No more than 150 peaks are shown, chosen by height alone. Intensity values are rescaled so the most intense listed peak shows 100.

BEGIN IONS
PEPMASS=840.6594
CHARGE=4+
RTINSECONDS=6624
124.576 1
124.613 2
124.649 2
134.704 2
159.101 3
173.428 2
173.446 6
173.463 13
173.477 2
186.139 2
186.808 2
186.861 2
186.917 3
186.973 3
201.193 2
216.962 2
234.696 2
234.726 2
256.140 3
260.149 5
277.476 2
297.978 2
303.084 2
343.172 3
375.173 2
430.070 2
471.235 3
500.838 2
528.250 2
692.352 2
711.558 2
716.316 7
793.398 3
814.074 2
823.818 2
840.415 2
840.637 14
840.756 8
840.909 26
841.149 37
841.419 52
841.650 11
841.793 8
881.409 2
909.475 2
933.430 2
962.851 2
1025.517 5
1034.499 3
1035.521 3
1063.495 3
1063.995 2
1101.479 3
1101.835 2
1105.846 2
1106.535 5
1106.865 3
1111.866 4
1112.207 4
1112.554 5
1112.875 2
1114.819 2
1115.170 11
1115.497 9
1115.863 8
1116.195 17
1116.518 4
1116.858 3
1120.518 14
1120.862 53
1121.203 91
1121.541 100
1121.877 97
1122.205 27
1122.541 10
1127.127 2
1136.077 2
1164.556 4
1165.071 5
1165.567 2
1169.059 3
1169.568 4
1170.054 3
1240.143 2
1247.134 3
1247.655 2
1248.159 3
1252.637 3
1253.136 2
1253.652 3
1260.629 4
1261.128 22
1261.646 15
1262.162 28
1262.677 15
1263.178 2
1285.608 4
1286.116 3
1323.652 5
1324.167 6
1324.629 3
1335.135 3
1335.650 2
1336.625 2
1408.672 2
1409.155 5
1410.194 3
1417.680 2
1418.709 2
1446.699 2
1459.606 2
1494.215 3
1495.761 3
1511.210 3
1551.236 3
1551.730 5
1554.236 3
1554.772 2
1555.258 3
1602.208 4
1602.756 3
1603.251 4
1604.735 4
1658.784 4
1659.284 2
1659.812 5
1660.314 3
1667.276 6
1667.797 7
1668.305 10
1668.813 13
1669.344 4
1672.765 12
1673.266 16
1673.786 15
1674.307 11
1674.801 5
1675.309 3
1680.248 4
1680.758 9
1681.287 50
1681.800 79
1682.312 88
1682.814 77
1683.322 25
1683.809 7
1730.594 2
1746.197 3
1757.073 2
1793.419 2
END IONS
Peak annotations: 159.101 z1, 256.140 c2, 260.149 z2, 343.172 c3, 375.173 z3, 471.235 c4, 528.250 c5, 692.352 z6, 716.316 c7, 793.398 z7, 933.430 z19++, 1025.517 c10, 1034.499 z10, 1063.495 z21++, 1063.995 z21++ M+1, 1285.608 z13, 1335.135 c27++, 1408.672 c28++, 1495.761 c14, 1551.236 c31++, 1551.730 c31++ M+1
Likeliest peptide: HTSQGMGIPVLPYPEPAEPGGHGGPSTFGLDTR (prob. 99%)
Formula: C148H223N41O47S; Calculated mass: 3358.6041 Da; Mass error: +1.3 ppm; Species: Mus musculus; Order not shown by the fragments: H1-T2, M6-G7, I8-V10, L11-P12, Y13-P14, E15-G20, G21-G23, G24-S26, G29-L30

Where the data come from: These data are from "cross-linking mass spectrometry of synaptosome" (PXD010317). The sample analysed here came from Mus musculus. Recorded for this sample: run type: fraction series; strain: C57BL/6; material: cerebellum; extract: synaptosome fraction; treatment: DSSO cross-linking; fraction: SCX fraction 17. Enzyme: trypsin. Peptides were fragmented with ETD and the spectra were recorded on LTQ Orbitrap Elite.